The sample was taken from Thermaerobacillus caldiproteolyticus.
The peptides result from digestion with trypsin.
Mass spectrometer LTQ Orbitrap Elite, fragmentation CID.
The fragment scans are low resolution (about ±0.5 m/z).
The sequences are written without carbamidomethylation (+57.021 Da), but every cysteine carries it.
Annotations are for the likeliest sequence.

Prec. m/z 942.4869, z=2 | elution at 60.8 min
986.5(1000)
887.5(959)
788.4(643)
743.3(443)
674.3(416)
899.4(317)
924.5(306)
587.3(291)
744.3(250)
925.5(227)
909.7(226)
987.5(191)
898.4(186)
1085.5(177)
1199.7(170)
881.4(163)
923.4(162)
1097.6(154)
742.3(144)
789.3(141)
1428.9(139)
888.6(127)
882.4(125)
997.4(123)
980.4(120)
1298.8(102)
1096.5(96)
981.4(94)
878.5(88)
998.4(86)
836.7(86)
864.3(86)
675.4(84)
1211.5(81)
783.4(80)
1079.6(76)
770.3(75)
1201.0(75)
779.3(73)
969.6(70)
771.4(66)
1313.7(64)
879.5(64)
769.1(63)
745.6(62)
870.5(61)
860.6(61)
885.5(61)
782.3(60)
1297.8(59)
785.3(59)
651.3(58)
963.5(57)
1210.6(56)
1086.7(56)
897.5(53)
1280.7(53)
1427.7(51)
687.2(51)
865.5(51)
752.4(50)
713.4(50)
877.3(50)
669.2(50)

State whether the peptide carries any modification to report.
Negative.

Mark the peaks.
y5 587.3 | y6 674.3 | y7 788.4 | y8 887.5 | y9 986.5 | y10 1085.5 | y11 1199.7 | y12 1313.7 | y13 1427.7 | b8 898.4 | b9 997.4 | b10 1096.5 | b11 1210.6 | b12 1297.8 | b7-NH3 782.3 | b8-NH3 881.4 | b9-NH3 980.4 | b10-NH3 1079.6 | b12-NH3 1280.7 | y6 isotope 675.4 | y7 isotope 789.3 | y8 isotope 888.6 | b9-NH3 isotope 981.4 | y9 isotope 987.5 | b9 isotope 998.4 | y10 isotope 1086.7

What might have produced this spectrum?
#1 IVDENNNVVVNSPETIK: 99%

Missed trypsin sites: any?
None were missed.

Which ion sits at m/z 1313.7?
Peak at m/z 1313.7, assigned y12: the last 12 residues (NNVVVNSPETIK), charge 1+.

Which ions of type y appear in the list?
y5, y6, y7, y8, y9, y10, y11, y12 and y13.

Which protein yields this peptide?
Multiple sugar transport system substrate-binding protein (HNR31_001587, A0A7V9Z6D5), residues 226 to 242.